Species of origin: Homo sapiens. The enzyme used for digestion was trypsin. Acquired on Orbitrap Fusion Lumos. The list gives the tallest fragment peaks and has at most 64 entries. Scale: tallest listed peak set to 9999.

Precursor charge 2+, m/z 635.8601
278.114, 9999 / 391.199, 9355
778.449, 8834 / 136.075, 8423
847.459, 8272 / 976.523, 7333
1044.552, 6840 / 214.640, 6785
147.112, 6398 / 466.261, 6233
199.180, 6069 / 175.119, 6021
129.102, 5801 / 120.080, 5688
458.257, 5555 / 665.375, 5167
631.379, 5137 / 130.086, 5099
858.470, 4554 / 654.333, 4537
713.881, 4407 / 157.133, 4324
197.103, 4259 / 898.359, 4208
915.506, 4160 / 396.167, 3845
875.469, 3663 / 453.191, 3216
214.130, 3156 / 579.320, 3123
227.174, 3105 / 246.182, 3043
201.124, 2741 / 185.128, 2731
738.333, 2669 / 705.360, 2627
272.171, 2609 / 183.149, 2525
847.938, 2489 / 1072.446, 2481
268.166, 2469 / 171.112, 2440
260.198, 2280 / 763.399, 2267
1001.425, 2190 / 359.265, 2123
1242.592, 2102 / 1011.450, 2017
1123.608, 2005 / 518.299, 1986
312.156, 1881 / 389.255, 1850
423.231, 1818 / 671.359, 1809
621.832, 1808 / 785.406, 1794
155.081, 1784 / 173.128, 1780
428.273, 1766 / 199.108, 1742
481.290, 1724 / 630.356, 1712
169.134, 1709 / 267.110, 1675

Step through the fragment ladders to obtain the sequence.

For precursor m/z 635.8601 and charge 2+: neutral mass 1269.706 Da.

The y-ion series, read from the C-terminus, with a start of 19.018 (water plus a proton):
y1 175.119: +156.101 = R
y3 389.255: +214.136 = tentatively L/I + T, order unknown
y4 518.299: +129.044 = E
y5 631.379: +113.080 = L/I
y6 778.449: +147.070 = F
y7 915.506: +137.057 = H
y8 1044.552: +129.046 = E
From the last y ion to the whole peptide (MH+): 226.16 = possibly L/I + L/I

These singly charged ions give only part of the sequence: [226.16 Da]EHFLE[214.136 Da]R. L = Leu or Ile.

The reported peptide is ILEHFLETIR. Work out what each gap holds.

226.16: IL, 226.168 by calculation
214.136: TI, 214.132 by calculation
Whole peptide: calculated 1269.708 Da, measured 1269.706.

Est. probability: 0.99
Identified fragments: y6 778.449; y8 1044.552; a2 199.180; y1 175.119; F immonium 120.080; y7^2 458.257; y5 631.379; y7 915.506; y9^2 579.320; b2 227.174; y4 518.299; y3 389.255
Another precursor seems to contribute: GRPGLPSPVDFLAGDRPR/3 at m/z 636.34, with b2 214.130; y2 272.171; y3 428.273; b5 481.290; b7 665.375; y6 671.359; b10 976.523